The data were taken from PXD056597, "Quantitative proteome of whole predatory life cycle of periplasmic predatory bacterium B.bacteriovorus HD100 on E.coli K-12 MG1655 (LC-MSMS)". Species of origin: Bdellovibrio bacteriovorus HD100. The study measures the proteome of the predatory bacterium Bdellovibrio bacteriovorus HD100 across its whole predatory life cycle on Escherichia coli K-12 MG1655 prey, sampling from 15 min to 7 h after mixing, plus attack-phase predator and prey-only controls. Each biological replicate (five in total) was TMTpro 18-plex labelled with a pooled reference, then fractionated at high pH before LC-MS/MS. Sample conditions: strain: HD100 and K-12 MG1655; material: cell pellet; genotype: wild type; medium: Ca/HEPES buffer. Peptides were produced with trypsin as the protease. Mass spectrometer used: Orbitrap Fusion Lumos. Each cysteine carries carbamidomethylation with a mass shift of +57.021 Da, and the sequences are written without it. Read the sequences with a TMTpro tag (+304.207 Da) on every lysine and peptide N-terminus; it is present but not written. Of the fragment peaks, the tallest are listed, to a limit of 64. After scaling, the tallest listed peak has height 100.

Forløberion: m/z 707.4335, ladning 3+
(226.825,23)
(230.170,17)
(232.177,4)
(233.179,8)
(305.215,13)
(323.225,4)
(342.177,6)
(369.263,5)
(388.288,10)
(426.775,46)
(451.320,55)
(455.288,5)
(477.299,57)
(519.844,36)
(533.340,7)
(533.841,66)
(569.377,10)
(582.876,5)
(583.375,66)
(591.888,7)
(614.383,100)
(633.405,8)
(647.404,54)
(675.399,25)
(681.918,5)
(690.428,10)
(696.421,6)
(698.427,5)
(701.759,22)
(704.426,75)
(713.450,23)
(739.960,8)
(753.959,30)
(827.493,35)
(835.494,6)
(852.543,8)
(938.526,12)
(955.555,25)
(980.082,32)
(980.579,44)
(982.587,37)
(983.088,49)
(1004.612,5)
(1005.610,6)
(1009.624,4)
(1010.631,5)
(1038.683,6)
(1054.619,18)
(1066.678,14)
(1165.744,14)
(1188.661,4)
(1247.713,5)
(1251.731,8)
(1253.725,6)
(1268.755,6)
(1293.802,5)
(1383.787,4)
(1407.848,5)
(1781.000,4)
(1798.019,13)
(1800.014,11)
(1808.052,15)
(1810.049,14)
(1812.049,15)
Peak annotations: y1 +K at 451.320 | y2 +Y at 614.383 | y3 +V at 713.450 | y4 +N at 827.493 | y5 +Q at 955.555 | y6 +V at 1054.619 | y8 +TI at 1268.755 | y9 +D at 1383.787 | b1++ +K at 369.263 | b2 +D at 852.543 | b2++ at 426.775 | b3++ +T at 477.299 | b4 +I at 1066.678 | b4++ at 533.841 | b5 +V at 1165.744 | b5++ at 583.375 | b6 +Q at 1293.802 | b6++ at 647.404 | b7 +N at 1407.848 | b7++ at 704.426 | b8++ +V at 753.959 | b9++ +Y at 835.494 | y3-NH3 at 696.421 | y5-NH3 at 938.526 | y8-NH3 at 1251.731 | a4 at 1038.683 | prec-NH3+++ at 701.759 | VQN internal at 342.177 | whole tag at 305.215
Candidate: KDTIVQNVYK
Conf.: confident
Chemical formula: C78[13C]21H165N17[15N]6O26 | Theoretical neutral mass: 2119.2823 Da | Mass error: -1.7 ppm | Explained intensity: 63% | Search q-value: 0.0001 | Organism: Bdellovibrio bacteriovorus | Stretches of unproven order: none